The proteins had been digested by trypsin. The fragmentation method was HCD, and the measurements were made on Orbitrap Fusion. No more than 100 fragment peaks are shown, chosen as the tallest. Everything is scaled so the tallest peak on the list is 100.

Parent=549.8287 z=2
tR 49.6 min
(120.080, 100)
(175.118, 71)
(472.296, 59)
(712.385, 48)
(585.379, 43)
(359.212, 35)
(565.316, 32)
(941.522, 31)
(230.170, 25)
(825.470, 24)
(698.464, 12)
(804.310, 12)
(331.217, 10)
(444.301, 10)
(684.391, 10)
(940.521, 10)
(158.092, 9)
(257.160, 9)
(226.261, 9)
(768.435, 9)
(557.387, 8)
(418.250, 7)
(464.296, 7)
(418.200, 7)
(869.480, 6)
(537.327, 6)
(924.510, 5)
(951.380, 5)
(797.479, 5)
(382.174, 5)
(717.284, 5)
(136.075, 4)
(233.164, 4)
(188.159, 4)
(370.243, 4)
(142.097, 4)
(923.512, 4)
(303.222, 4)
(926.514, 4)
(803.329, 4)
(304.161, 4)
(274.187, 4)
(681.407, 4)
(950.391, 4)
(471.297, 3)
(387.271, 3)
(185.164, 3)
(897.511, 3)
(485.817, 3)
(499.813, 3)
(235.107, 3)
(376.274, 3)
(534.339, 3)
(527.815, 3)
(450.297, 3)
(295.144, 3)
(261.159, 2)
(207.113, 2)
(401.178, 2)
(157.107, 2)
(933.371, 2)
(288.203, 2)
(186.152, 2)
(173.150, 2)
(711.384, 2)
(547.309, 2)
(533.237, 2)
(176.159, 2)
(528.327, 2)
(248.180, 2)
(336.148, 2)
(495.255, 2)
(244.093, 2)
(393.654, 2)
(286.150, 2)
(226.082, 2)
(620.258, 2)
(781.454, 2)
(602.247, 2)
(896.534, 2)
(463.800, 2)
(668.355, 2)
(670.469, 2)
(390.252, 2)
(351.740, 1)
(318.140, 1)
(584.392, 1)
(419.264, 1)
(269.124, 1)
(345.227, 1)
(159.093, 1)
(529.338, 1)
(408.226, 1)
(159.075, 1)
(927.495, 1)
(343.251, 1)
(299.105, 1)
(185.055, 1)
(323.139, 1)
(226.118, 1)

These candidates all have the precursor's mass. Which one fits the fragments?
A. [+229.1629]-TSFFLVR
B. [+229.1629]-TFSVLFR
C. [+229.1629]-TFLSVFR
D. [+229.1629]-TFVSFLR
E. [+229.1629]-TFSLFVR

Which one? A, [+229.1629]-TSFFLVR. b and y ion matches: 11 for A, 5 for B, 3 for C, 4 for D and 7 for E.

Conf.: 0.99
Assignments: F immonium (120.080) | y1 (175.118) | b4 (712.385) | b3 (565.316) | tag ion (230.170) | b5 (825.470) | b1 (331.217) | a4 (684.391) | y1-NH3 (158.092) | y2-NH3 (257.160) | y6 (768.435) | b2 (418.250) | a3 (537.327) | a5 (797.479) | internal-SFF (382.174) | internal-FL-CO (233.164) | y3-NH3 (370.243) | a1 (303.222) | y2 (274.187) | y5 (681.407) | y3 (387.271) | internal-SF (235.107) | y4 (534.339) | internal-FF (295.144) | internal-FL (261.159) | internal-SF-CO (207.113) | y1-H2O (157.107) | b3-H2O (547.309) | a2 (390.252) | y1-NH3 isotope (159.093) | internal-FFL (408.226)